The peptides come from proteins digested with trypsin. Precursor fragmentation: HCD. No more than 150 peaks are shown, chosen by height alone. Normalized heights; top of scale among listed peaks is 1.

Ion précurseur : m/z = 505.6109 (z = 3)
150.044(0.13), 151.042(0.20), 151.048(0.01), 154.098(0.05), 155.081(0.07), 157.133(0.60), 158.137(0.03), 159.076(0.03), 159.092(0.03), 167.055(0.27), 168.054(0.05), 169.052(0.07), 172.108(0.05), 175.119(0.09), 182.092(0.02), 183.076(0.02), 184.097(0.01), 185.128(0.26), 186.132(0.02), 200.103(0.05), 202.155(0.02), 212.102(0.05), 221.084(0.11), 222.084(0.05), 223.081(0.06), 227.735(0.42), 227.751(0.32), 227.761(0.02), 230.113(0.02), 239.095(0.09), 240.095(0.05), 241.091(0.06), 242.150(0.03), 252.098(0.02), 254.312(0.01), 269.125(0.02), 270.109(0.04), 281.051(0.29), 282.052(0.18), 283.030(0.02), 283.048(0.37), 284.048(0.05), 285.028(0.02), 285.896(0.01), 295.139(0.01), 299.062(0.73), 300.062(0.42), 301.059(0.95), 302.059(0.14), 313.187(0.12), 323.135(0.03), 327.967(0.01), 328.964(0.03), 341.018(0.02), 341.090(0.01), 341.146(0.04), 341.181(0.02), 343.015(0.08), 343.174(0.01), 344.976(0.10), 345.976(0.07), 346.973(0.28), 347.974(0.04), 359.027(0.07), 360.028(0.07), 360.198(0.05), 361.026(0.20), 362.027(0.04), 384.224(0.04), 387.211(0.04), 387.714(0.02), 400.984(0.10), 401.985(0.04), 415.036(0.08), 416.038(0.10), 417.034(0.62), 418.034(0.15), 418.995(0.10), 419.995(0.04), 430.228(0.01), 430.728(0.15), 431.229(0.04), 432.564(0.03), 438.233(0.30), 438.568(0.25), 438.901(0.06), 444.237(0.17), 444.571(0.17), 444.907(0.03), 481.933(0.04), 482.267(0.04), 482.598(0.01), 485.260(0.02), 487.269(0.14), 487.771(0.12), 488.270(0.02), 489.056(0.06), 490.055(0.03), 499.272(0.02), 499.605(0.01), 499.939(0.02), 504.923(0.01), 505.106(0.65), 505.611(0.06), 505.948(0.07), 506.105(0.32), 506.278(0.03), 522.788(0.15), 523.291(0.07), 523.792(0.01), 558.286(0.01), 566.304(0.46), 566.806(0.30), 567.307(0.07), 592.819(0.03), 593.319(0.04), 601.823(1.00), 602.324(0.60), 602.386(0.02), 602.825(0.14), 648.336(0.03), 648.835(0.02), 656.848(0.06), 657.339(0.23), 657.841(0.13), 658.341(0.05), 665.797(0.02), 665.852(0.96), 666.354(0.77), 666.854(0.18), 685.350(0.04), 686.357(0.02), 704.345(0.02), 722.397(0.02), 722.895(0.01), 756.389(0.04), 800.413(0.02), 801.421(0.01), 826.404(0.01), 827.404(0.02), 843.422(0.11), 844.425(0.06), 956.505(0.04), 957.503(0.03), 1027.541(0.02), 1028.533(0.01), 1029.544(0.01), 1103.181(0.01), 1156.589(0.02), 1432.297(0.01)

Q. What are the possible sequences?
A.
1. ALQASALSAWRGQR, probability 99%

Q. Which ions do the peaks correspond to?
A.
- 175.119: y1
- 360.198: y3
- 387.211: y6²⁺
- 430.728: y7²⁺
- 487.269: y8²⁺
- 522.788: y9²⁺
- 566.304: y10²⁺
- 601.823: y11²⁺
- 665.852: y12²⁺
- 444.237: y12³⁺
- 722.397: y13²⁺
- 481.933: y13³⁺
- 185.128: b2
- 313.187: b3
- 384.224: b4
- 343.174: y3-NH3
- 499.272: y4-NH3
- 685.350: y5-NH3
- 756.389: y6-NH3
- 843.422: y7-NH3
- 956.505: y8-NH3
- 1027.541: y9-NH3
- 592.819: y11-H2O²⁺
- 656.848: y12-H2O²⁺
- 657.339: y12-NH3²⁺
- 157.133: a2
- 499.939: parent-NH3³⁺
- 505.611: parent³⁺
- 212.102: ASA-H2O internal
- 230.113: ASA internal
- 159.092: immonium W
- 158.137: a2+i
- 186.132: b2+i
- 387.714: y6²⁺+i
- 431.229: y7²⁺+i
- 444.571: y12³⁺+i
- 444.907: y12³⁺+2i
- 482.267: y13³⁺+i
- 482.598: y13³⁺+2i
- 487.771: y8²⁺+i
- 488.270: y8²⁺+2i
- 505.948: parent³⁺+i
- 506.278: parent³⁺+2i
- 523.291: y9²⁺+i
- 523.792: y9²⁺+2i
- 566.806: y10²⁺+i
- 567.307: y10²⁺+2i
- 593.319: y11-H2O²⁺+i
- 602.324: y11²⁺+i
- 602.825: y11²⁺+2i
- 657.841: y12-NH3²⁺+i
- 658.341: y12-NH3²⁺+2i
- 666.354: y12²⁺+i
- 666.854: y12²⁺+2i
- 686.357: y5-NH3+i
- 722.895: y13²⁺+i
- 844.425: y7-NH3+i
- 957.503: y8-NH3+i